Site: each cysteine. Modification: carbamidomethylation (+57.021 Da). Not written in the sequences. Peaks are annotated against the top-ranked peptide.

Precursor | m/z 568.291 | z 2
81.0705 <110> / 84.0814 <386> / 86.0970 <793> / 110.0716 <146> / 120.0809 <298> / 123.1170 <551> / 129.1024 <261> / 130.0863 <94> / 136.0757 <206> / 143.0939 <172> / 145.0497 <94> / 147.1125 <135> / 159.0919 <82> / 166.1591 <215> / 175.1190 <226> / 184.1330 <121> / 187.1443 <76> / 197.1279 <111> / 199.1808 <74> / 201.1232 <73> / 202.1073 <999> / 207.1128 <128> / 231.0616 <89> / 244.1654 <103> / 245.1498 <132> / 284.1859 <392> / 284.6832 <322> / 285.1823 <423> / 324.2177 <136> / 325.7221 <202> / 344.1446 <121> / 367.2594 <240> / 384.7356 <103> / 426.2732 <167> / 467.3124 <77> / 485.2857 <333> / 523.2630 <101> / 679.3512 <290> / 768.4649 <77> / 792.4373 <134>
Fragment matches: 175.1190 is y1 +R; 523.2630 is y4 +AYN; 679.3512 is y6 +GV; 792.4373 is y7 +L; 231.0616 is b2 +DD; 344.1446 is b3 +I; 86.0970 is imm L/I; 136.0757 is imm Y
Suggested sequence: DDILGVAYNR, 99%
Modified residues: none
Chemical formula: C49H78N14O17
Calculated monoisotopic mass: 1134.5669 Da
Bond coverage: 5 of 9
Protein match: Fermitin family homolog 1 (Fermt1, P59113)
Residues: 580-589
Organism: Mus musculus

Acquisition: This one is from Mus musculus. Experimental condition: strain: C57BL/6; material: jejunum enterocytes. Proteolytic enzyme: trypsin. Ions fragmented via HCD.